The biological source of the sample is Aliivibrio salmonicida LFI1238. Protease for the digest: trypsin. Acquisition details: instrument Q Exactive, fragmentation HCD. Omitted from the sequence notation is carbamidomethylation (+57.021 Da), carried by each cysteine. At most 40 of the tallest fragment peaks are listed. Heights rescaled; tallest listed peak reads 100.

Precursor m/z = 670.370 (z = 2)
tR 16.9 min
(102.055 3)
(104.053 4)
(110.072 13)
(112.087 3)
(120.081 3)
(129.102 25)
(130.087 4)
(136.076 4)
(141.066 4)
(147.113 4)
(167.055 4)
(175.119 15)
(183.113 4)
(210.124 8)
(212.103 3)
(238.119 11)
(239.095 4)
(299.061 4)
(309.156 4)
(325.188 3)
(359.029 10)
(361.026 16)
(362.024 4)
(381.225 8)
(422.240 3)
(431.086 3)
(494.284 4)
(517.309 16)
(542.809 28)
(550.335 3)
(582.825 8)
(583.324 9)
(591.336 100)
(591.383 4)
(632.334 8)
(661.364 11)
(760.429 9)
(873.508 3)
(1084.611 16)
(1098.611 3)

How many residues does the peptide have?
Number of residues: 12.

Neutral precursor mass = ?
1338.725 Da, which is the difference m/z − 1.00728 multiplied by 2.

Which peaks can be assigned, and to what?
y1 +R at 175.119, y4 +QLT at 517.309, y5 +D at 632.334, y6 +K at 760.429, y7 +L at 873.508, y8 2+ +N at 494.284, y9 +P at 1084.611, y9 2+ at 542.809, y10 2+ +P at 591.336, y10-NH3 2+ at 582.825, b2-H2O at 141.066, b3-H2O at 238.119, precursor-H2O 2+ at 661.364, PN internal at 212.103, PPN internal at 309.156, PNL internal at 325.188, PPNL internal at 422.240, PPNLK internal at 550.335, imm R-NH3 at 112.087, y10-NH3 2+ 13C at 583.324

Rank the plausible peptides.
GTPPNLKDQLTR (very high, 99%)

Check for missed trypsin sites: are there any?
Uncut after K7; total 1.